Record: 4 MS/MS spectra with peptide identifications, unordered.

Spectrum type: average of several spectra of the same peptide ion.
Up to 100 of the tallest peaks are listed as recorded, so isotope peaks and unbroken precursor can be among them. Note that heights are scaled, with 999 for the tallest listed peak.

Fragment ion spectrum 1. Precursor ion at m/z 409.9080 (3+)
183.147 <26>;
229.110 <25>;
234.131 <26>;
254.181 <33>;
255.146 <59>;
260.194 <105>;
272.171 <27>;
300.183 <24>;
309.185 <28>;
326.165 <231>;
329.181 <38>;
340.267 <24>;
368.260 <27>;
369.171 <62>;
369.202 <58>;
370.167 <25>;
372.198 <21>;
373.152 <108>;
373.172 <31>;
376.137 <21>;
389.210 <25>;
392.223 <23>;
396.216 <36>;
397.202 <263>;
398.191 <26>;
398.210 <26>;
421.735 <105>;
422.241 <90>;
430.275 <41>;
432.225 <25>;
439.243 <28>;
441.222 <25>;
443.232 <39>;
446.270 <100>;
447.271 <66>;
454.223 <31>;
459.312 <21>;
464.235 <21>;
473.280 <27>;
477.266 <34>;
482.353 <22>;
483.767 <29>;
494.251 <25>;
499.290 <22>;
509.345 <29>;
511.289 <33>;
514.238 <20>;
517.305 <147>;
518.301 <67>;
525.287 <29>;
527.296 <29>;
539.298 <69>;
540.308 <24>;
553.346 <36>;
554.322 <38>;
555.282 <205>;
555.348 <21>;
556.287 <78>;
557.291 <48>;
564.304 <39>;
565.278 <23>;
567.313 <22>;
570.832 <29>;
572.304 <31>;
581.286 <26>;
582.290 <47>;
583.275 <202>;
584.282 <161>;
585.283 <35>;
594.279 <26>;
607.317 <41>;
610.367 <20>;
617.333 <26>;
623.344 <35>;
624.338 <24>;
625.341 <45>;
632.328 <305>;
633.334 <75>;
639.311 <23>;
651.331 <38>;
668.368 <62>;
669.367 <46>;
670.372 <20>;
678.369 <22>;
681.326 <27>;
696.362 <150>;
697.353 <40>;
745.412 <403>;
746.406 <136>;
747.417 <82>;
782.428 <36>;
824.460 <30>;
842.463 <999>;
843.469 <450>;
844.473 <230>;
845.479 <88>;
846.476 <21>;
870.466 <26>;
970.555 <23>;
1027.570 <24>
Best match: SIGKPLDAWLK
Probability: 0.99
Backbone bonds with an ion: 9 of 10
Peak annotations: 229.11 = LD internal, 260.19 = y2, 326.17 = PLD internal, 397.20 = PLDA internal, 398.21 = PLDA internal M+1, 421.74 = y7++, 422.24 = y7++ M+1, 446.27 = y3, 477.27 = y8-NH3++, 499.29 = y4-H2O, 517.31 = y4, 518.30 = y4 M+1, 570.83 = y10++, 583.28 = PLDAW internal, 584.28 = PLDAW internal M+1, 585.28 = PLDAW internal M+2, 632.33 = y5, 633.33 = y5 M+1, 696.36 = PLDAWL internal, 745.41 = y6, 746.41 = y6 M+1, 747.42 = y6 M+2, 782.43 = b8, 824.46 = y7-H2O, 842.46 = y7, 843.47 = y7 M+1, 844.47 = y7 M+2, 845.48 = y7 M+3, 970.56 = y8, 1027.57 = y9

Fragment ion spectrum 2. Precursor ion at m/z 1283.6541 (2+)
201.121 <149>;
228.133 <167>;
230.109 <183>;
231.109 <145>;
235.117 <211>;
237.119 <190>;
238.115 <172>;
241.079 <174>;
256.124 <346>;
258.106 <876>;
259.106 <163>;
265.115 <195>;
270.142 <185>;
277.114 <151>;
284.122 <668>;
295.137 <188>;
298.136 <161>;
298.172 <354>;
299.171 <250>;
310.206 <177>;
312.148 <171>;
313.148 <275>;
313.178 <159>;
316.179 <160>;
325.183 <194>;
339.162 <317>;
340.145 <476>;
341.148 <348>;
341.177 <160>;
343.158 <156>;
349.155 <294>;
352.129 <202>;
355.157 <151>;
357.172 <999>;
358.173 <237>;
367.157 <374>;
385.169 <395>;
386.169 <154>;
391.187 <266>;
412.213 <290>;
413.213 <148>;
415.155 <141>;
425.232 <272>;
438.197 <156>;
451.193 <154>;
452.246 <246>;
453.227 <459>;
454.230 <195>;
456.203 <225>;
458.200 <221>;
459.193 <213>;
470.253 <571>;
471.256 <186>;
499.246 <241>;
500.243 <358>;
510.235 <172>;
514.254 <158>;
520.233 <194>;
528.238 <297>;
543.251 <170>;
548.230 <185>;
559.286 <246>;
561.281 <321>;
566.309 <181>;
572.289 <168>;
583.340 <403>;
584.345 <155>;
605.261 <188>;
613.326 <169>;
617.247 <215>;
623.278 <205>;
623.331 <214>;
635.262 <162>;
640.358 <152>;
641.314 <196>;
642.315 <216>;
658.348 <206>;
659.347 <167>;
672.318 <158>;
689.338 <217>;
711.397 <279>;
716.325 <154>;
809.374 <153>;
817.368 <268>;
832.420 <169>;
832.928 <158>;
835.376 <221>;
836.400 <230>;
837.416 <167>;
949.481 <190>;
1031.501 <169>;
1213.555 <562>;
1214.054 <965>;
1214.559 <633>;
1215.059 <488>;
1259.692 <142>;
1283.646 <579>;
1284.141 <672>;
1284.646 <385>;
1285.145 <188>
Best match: SPINFVNQFTC[+57.0215]PVILFQGLEDK
Probability: 0.90
Backbone bonds with an ion: 8 of 21
Peak annotations: 298.17 = b3, 412.21 = b4, 413.21 = b4 M+1, 559.29 = b5, 561.28 = y5, 641.31 = b6-NH3, 658.35 = b6, 659.35 = b6 M+1, 672.32 = y6-NH3, 689.34 = y6, 836.40 = y7, 837.42 = y7 M+1, 949.48 = y8, 1283.65 = precursor++, 1284.14 = precursor++ M+1, 1284.65 = precursor++ M+2, 1285.15 = precursor++ M+3

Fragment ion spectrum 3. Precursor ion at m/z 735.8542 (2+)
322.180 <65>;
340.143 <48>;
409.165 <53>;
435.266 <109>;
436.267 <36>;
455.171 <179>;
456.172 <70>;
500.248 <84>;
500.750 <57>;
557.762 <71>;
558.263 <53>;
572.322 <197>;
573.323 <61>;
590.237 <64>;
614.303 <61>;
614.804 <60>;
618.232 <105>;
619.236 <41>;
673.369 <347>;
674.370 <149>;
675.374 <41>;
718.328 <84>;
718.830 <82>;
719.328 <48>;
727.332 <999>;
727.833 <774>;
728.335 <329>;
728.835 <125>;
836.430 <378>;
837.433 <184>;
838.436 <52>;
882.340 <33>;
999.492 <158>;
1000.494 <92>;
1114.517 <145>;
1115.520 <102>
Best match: QDIDYYTHLFR
Probability: 0.99
Backbone bonds with an ion: 8 of 10
Peak annotations: 322.18 = y2, 340.14 = b3-NH3, 435.27 = y3, 436.27 = y3 M+1, 455.17 = b4-NH3, 456.17 = b4-NH3 M+1, 500.25 = y7++, 500.75 = y7++ M+1, 557.76 = y8++, 558.26 = y8++ M+1, 572.32 = y4, 573.32 = y4 M+1, 614.30 = y9++, 614.80 = y9++ M+1, 618.23 = b5-NH3, 619.24 = b5-NH3 M+1, 673.37 = y5, 674.37 = y5 M+1, 675.37 = y5 M+2, 727.33 = precursor-NH3++, 727.83 = precursor-NH3++ M+1, 728.34 = precursor-NH3++ M+2, 728.84 = precursor-NH3++ M+3, 836.43 = y6, 837.43 = y6 M+1, 838.44 = y6 M+2, 882.34 = b7-NH3, 999.49 = y7, 1000.49 = y7 M+1, 1114.52 = y8, 1115.52 = y8 M+1

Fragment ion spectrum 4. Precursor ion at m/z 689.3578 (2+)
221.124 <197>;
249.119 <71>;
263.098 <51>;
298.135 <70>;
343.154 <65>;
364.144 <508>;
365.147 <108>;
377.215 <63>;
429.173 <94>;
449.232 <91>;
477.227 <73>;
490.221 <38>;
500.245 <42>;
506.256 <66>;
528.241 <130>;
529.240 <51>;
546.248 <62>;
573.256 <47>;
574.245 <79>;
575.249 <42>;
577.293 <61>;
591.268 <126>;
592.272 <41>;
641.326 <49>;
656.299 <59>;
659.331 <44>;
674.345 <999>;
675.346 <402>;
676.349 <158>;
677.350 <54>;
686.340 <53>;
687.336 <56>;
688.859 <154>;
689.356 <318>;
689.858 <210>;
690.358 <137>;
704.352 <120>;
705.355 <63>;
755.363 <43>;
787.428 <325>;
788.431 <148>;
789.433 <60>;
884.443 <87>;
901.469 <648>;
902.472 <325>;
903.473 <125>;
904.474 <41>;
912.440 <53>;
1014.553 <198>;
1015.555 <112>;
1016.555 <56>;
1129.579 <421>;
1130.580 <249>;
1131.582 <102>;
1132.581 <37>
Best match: TFDINLPAEMVK
Probability: 0.99
Backbone bonds with an ion: 8 of 11
Peak annotations: 221.12 = a2, 249.12 = b2, 263.10 = FD internal, 298.14 = PAE internal, 343.15 = DIN internal, 364.14 = b3, 365.15 = b3 M+1, 377.22 = y3, 429.17 = PAEM internal, 449.23 = a4, 477.23 = b4, 490.22 = FDIN internal, 506.26 = y4, 528.24 = PAEMV internal, 529.24 = PAEMV internal M+1, 573.26 = b5-H2O, 574.25 = b5-NH3, 575.25 = b5-NH3 M+1, 577.29 = y5, 591.27 = b5, 592.27 = b5 M+1, 674.35 = y6, 675.35 = y6 M+1, 676.35 = a6, 677.35 = a6 M+1, 686.34 = b6-H2O, 689.36 = precursor++, 689.86 = precursor++ M+1, 690.36 = precursor++ M+2, 704.35 = b6, 705.36 = b6 M+1, 787.43 = y7, 788.43 = y7 M+1, 789.43 = y7 M+2, 884.44 = y8-NH3, 901.47 = y8, 902.47 = y8 M+1, 903.47 = y8 M+2, 904.47 = y8 M+3, 1014.55 = y9, 1015.56 = y9 M+1, 1016.56 = y9 M+2, 1129.58 = y10, 1130.58 = y10 M+1, 1131.58 = y10 M+2, 1132.58 = y10 M+3

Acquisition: Sample source (organism): Zea mays. Ion dissociation was performed by CID.